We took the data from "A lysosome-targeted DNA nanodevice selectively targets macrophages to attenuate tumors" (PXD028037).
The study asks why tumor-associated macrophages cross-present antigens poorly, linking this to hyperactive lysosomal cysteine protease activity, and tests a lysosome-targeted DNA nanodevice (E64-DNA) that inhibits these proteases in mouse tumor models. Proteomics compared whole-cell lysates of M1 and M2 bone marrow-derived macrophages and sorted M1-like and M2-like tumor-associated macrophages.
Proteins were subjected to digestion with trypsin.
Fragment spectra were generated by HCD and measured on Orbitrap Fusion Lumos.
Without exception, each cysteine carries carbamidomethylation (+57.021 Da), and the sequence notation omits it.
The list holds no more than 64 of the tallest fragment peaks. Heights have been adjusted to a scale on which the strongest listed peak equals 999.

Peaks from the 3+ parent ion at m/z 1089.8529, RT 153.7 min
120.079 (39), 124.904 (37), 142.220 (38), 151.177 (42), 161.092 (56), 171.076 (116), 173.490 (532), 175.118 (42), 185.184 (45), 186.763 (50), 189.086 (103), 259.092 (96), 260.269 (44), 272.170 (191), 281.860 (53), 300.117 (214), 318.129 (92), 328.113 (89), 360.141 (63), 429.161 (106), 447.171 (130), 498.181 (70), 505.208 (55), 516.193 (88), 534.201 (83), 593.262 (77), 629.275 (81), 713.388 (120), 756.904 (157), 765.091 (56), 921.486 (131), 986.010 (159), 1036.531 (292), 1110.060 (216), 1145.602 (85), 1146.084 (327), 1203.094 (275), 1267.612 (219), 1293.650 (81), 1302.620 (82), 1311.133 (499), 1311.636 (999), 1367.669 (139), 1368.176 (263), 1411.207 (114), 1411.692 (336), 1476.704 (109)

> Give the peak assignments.
175.118 y1, 272.170 y2, 713.388 y12²⁺, 756.904 y13²⁺, 921.486 y16²⁺, 986.010 y17²⁺, 1036.531 y18²⁺, 1110.060 y19²⁺, 1203.094 y21²⁺, 1267.612 y22²⁺, 1311.133 y23²⁺, 1367.669 y24²⁺, 1411.207 y25²⁺, 189.086 b2, 318.129 b3, 447.171 b4, 534.201 b5, 1302.620 y23-NH3²⁺, 171.076 b2-H2O, 300.117 b3-H2O, 429.161 b4-H2O, 516.193 b5-H2O, 629.275 b6-H2O, 161.092 a2, 259.092 internal-EE, 360.141 internal-TEE, 120.079 Imm-F, 1311.636 y23²⁺ isotope, 1368.176 y24²⁺ isotope

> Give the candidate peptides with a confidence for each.
STEESLSEDAFTESELSPIREELLSSEPR [99%]